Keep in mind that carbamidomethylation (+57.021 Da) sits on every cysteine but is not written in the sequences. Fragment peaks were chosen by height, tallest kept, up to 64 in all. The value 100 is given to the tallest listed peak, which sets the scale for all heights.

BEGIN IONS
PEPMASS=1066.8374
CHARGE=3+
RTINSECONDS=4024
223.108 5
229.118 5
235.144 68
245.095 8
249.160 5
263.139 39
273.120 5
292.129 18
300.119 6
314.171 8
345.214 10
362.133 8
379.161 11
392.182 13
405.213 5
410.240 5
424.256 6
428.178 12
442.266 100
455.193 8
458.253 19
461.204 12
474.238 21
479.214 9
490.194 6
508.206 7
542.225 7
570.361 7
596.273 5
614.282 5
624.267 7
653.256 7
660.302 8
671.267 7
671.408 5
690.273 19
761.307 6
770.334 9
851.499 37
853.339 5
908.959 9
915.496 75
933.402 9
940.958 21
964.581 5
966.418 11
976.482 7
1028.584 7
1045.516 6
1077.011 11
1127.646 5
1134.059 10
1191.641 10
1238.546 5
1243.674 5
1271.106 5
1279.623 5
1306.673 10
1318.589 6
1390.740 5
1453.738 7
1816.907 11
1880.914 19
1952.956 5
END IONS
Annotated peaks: {"y3": 345.214, "y4": 442.266, "y5": 570.361, "y6": 671.408, "y8": 915.496, "y8²⁺": 458.253, "y9": 1028.584, "y10": 1191.641, "y11": 1306.673, "y12": 1453.738, "y16": 1880.914, "y16²⁺": 940.958, "y17²⁺": 976.482, "y19²⁺": 1077.011, "b2": 263.139, "b3": 392.182, "b4": 479.214, "b6": 770.334, "b7": 933.402, "b11": 1318.589, "y4-H2O": 424.256, "y8-CH4SO": 851.499, "y9-CH4SO": 964.581, "y10-CH4SO": 1127.646, "y16-CH4SO": 1816.907, "y16-CH4SO²⁺": 908.959, "b4-H2O": 461.204, "b5-H2O": 624.267, "a2": 235.144, "int(VE)": 229.118, "int(PM[Oxidation])": 245.095, "int(SNA)": 273.120, "int(YQ)": 292.129, "int(PSD)": 300.119, "int(SYQ)": 379.161, "int(QYI)": 405.213, "int(PSDQ)": 428.178, "int(YQY)": 455.193, "int(PM[Oxidation]TK)": 474.238, "int(ESYQ)": 508.206, "int(SYQY)": 542.225, "int(PSDQFD)": 690.273}
Proposed peptides: {"YVESYQYISNAPSDQFDYLPM[Oxidation]TKPPTK": "confident, 99%"}
Mods: oxidation on M21
Molecular formula: C146H212N32O47S
Theoretical neutral mass: 3197.4903 Da
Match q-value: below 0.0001
Protein: Uncharacterized protein (EHI_049680, C4LUG9)
Residues: 740-766
Residues the ladder does not order: Y1-V2, Y5-Q6, S9-N10, P12-Q15, P20-M21, P25-K27

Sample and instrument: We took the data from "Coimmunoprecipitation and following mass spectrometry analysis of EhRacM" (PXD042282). The sample is from Entamoeba histolytica HM-1:IMSS. Enzymatic digestion was performed using trypsin. For these measurements the instrument was Orbitrap Fusion Lumos.